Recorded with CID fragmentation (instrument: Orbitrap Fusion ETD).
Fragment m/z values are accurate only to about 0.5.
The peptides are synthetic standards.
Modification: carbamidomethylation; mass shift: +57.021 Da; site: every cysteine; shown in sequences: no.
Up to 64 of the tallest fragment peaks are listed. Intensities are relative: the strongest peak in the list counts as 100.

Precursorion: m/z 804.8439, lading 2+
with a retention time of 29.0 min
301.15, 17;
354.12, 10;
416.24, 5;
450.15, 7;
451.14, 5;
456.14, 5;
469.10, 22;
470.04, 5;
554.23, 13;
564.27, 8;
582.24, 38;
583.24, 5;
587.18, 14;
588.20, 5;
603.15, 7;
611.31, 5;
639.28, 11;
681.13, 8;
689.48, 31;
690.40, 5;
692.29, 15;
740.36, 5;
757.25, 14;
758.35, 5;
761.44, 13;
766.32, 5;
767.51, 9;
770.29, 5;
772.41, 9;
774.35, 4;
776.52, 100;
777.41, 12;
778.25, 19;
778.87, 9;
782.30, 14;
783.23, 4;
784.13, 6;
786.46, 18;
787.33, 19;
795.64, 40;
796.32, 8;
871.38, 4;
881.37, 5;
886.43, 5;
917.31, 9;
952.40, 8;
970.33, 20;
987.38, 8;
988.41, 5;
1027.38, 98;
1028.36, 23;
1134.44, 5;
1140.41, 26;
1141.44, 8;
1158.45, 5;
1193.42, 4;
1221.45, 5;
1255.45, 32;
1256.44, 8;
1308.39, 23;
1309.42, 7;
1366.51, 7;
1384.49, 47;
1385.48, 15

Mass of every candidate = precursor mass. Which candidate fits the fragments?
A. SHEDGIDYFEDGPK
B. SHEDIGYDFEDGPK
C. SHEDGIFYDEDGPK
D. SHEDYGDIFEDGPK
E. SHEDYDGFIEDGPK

Pick B, SHEDIGYDFEDGPK.

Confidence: almost certain
Fragment annotation: y(3) at 301.15, b(3) at 354.12, y(4) at 416.24, b(4) at 469.10, b(4) M+1 at 470.04, a(5) at 554.23, b(5)-18 at 564.27, b(5) at 582.24, b(5) M+1 at 583.24, a(6) at 611.31, b(6) at 639.28, y(6) at 692.29, y(13)^2+ at 761.44, a(7) at 774.35, prec-18^2+ at 795.64, b(8) at 917.31, y(8)-18 at 952.40, y(8) at 970.33, y(9) at 1027.38, y(9) M+1 at 1028.36, y(10) at 1140.41, y(10) M+1 at 1141.44, b(10) at 1193.42, y(11) at 1255.45, y(11) M+1 at 1256.44, b(11) at 1308.39, b(11) M+1 at 1309.42, y(12)-18 at 1366.51, y(12) at 1384.49, y(12) M+1 at 1385.48